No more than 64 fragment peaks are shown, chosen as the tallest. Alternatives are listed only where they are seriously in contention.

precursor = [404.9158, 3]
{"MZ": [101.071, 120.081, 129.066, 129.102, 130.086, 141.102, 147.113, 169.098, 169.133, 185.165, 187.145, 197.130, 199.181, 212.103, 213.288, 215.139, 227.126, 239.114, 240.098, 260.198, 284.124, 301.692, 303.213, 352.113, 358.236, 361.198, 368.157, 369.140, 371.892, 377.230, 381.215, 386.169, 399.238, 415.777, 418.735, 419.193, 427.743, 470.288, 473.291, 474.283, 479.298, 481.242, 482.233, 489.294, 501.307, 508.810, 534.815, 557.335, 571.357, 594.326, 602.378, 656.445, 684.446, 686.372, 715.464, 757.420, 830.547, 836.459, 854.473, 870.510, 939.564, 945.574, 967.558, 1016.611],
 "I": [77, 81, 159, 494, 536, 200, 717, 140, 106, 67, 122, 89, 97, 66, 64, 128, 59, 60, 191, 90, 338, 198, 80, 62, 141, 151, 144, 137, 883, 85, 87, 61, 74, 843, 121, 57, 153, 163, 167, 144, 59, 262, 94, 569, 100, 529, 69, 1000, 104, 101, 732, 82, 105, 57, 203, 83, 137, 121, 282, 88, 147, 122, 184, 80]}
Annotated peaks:
147.113  y1 +K
260.198  y2 +I
830.547  y7
415.777  y7++
945.574  y8 +D
473.291  y8++
1016.611  y9 +A
508.810  y9++
557.335  y10++ +P
371.892  y10+++
197.130  b2 +VP
129.102  y1-H2O
130.086  y1-NH3
169.133  a2
399.238  precursor-NH3+++
284.124  int(PAD)
ID: VPADIRLTSIK (prob. 0.99)
PTMs: none
Molecular formula: C54H97N15O16
Mass error: +1.5 ppm
Matched intensity: 48%
Source protein: Sarcoplasmic/endoplasmic reticulum calcium ATPase 2 (Atp2a2, O55143)
Position in protein: 159-169
Organism: Mus musculus
Order not shown by the fragments: I5-S9

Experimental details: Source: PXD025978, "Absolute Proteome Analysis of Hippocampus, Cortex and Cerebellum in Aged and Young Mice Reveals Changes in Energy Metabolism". Species: Mus musculus. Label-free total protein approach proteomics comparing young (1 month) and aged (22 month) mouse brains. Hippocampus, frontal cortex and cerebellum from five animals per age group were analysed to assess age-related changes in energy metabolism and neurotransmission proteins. Proteins were subjected to digestion with trypsin. Recorded with HCD fragmentation (instrument: Q Exactive HF).